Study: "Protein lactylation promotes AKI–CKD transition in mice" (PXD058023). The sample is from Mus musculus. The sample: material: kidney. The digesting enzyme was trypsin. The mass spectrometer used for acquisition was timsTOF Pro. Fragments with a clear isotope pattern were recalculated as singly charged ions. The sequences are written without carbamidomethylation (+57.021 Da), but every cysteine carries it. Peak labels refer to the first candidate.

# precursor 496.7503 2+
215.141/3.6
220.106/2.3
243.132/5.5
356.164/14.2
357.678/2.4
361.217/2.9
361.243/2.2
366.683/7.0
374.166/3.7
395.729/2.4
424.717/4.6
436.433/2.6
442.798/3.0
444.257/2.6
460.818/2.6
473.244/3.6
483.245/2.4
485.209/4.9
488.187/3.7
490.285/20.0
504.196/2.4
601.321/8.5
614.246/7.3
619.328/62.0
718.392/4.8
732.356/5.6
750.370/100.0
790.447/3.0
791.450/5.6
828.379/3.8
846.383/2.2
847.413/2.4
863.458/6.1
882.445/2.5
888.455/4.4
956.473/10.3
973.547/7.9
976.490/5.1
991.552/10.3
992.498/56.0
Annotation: 750.370: y5 | 619.328: y4 | 992.498: precursor | 490.285: y3 | 356.164: b3-18 | 601.321: y4-18 | 614.246: b5-18 | 366.683: y5-18^2+ | 863.458: y6 | 732.356: y5-18 | 243.132: b2 | 485.209: b4-18 | 828.379: b6-18 | 215.141: a2 | 846.383: b6 | 361.243: y2
Likeliest peptide: ELMEEK[+86.0368]K
Probability: 90%
Also possible: none
Monoisotopic mass: 991.4896 Da
Precursor mass error: -3.6 ppm
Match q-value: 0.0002
Protein match: Talin-1 (Tln1, P26039)
Precursor neutral mass: 991.486 Da
Order not shown by the fragments: none